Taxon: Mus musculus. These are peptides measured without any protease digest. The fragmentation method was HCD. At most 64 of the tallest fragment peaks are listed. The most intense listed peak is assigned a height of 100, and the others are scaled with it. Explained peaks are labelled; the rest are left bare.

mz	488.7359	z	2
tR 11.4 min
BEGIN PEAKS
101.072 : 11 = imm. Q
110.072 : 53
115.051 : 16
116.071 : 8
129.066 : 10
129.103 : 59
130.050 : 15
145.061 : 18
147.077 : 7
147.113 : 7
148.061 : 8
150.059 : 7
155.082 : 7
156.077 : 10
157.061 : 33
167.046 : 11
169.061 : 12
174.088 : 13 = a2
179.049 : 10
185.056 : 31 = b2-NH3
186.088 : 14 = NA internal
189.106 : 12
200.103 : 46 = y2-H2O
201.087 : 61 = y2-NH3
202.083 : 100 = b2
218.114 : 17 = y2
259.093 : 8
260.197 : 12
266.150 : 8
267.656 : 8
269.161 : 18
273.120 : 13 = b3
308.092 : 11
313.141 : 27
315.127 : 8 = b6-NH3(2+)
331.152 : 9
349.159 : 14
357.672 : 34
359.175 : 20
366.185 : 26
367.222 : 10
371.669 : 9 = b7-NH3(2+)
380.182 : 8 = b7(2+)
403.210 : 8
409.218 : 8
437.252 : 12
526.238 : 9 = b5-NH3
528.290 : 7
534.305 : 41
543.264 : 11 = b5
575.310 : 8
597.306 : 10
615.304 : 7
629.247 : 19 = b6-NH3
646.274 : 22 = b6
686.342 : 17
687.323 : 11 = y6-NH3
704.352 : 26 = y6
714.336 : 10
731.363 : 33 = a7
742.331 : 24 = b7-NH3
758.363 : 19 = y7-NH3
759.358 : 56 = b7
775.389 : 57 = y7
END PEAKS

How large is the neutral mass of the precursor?
975.457 Da, which is the difference m/z − 1.00728 multiplied by 2.

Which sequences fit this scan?
SNANRCLQA, probability 0.99